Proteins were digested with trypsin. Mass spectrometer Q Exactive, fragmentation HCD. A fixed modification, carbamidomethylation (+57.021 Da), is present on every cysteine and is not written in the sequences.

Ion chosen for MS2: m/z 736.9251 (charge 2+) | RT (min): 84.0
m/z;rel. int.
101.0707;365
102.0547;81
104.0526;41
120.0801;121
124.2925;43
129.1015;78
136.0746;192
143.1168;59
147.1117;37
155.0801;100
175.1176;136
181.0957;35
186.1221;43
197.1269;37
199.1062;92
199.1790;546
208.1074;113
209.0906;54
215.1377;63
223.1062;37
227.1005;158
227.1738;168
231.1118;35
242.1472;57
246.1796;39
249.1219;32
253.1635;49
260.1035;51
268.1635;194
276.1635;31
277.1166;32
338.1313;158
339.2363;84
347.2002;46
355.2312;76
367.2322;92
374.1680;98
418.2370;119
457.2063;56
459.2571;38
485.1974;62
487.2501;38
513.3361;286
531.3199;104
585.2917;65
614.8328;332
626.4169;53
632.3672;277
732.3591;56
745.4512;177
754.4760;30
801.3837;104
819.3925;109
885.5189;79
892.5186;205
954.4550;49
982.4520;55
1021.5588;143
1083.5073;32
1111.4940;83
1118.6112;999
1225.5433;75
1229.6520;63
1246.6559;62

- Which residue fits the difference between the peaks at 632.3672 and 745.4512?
  Delta = 113.0840; match: leucine or isoleucine (L/I) (residue mass 113.0841).

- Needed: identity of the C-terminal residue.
  Arginine, symbol R.

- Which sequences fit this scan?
  LIQPEFLTLAATR
Conf.: 0.99

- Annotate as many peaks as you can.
  y1 175.1176
y2 276.1635
y3 347.2002
y4 418.2370
y5 531.3199
y6 632.3672
y7 745.4512
y8 892.5186
y9 1021.5588
y10 1118.6112
b2 227.1738
b3 355.2312
y11-NH3 1229.6520
y11-H2O++ 614.8328
a2 199.1790
int LT-H2O 197.1269
int PE-CO 199.1062
int PE-H2O 209.0906
int LT 215.1377
int PE 227.1005
int IQ 242.1472
int EF-CO 249.1219
int EF 277.1166
int PEF 374.1680
int PEFL 487.2501
imm. Q 101.0707
imm. E 102.0547
imm. F 120.0801

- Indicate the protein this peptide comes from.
  tRNA (guanine-N(7)-)-methyltransferase (trmB, Q9F305), residues 180 to 192.

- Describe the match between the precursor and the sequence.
  The calculated m/z equals 736.9272; accordingly, the error equals -2.9 ppm.